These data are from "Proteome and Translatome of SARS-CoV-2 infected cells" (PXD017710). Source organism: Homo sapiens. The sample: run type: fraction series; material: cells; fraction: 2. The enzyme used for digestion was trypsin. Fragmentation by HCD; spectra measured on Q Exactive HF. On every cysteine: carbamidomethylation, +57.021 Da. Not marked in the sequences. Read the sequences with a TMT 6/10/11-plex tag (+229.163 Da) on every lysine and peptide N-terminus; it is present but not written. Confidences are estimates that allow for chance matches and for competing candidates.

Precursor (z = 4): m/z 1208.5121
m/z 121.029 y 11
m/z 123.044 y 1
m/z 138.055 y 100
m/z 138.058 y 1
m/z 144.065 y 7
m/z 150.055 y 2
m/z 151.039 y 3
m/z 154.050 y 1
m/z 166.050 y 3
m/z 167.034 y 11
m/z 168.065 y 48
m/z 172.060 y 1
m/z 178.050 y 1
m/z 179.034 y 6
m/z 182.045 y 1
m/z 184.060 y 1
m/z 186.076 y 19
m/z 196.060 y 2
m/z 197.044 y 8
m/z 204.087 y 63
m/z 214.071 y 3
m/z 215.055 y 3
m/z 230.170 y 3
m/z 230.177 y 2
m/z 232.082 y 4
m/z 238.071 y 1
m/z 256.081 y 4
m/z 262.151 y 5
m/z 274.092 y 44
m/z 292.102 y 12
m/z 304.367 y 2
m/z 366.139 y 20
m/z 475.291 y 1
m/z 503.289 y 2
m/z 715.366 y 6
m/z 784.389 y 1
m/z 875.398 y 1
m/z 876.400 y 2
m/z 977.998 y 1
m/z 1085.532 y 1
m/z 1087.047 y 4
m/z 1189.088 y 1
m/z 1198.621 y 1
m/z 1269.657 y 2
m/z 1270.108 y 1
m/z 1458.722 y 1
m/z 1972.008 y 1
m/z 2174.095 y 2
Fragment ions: -
Proposed peptide: none found
Observed mass: 4830.019 Da